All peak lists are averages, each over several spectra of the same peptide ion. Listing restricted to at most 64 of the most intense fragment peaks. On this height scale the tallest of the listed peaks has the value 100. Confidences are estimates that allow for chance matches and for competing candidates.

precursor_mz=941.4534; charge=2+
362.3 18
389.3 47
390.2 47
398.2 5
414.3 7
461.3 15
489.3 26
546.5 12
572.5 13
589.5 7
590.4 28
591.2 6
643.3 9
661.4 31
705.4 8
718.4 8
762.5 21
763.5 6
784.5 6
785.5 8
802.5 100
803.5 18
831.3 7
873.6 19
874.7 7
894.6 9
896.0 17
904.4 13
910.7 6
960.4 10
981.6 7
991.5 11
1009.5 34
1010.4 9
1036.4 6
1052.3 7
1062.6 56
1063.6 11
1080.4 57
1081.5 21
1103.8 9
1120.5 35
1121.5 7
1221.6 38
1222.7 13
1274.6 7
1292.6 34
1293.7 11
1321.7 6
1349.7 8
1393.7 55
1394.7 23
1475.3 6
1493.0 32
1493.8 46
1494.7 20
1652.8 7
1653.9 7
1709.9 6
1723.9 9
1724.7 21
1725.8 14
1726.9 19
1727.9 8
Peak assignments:
389.3	y_3
705.4	y_7
802.5	y_8
873.6	y_9
960.4	y_10
1120.5	y_11
1221.6	y_12
1292.6	y_13
1393.7	y_14
1493.0	y_15
390.2	b_1
489.3	b_2
590.4	b_3
661.4	b_4
762.5	b_5
1009.5	b_7
1080.4	b_8
1321.7	b_11
1493.8	b_13
784.5	y_8-H2O
785.5	y_8-NH3
1274.6	y_13-H2O
572.5	b_3-H2O
643.3	b_4-H2O
904.4	b_6-H2O
991.5	b_7-H2O
1062.6	b_8-H2O
362.3	a_1
461.3	a_2
894.6	a_6
981.6	a_7
591.2	b_3 isotope
763.5	b_5 isotope
803.5	y_8 isotope
874.7	y_9 isotope
1010.4	b_7 isotope
1063.6	b_8-H2O isotope
1081.5	b_8 isotope
1121.5	y_11 isotope
1222.7	y_12 isotope
1293.7	y_13 isotope
1394.7	y_14 isotope
1494.7	b_13 isotope
Sequence: (tmt)-C(cam)VTATC(cam)SAPGSGDTLR [99%]
Chemical formula: C72[13C]4H129N22[15N]O28S2; Monoisotopic mass: 1880.8923 Da; Stretches of unproven order: G10-S11, G12-D13, T14-R16

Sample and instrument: Source organism: Zea mays. Peptides were fragmented with CID. Fragment masses are of low resolution, good to about 0.5 m/z.